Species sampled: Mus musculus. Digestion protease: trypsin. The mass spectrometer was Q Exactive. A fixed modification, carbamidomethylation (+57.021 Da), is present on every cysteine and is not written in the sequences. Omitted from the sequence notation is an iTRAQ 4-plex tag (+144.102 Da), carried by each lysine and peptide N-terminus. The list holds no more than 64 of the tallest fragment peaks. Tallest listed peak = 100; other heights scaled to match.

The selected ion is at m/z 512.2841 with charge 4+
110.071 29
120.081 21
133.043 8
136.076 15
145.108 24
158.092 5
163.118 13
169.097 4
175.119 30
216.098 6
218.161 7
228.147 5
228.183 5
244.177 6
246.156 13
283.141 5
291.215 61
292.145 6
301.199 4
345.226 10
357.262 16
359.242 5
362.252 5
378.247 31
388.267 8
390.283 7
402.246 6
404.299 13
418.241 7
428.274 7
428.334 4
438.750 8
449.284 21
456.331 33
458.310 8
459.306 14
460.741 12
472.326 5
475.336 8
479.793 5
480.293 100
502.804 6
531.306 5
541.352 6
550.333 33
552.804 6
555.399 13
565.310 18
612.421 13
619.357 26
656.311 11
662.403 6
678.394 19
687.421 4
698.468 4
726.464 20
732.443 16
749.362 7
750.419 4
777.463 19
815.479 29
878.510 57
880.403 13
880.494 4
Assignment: VIVVGNPANTNCLTASK - high, 99%
Modified residues: only the fixed ones
Mass error: -5.4 ppm
Share of listed intensity explained: 31%
Bonds covered: 10 of 16
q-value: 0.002
Source protein: Malate dehydrogenase, cytoplasmic (Mdh1, P14152)
Residues: 126-142
Species: Mus musculus
Ion assignments: 291.215 -> y1+, 550.333 -> y4+, 456.331 -> b3+, 378.247 -> y2+, 145.108 -> tag ion, 449.284 -> y3+, 726.464 -> b6+, 357.262 -> b2+, 612.421 -> b5+, 555.399 -> b4+, 133.043 -> Imm-C(cam), 244.177 -> b1+, 283.141 -> internal NPA, 428.334 -> a3+, 698.468 -> a6+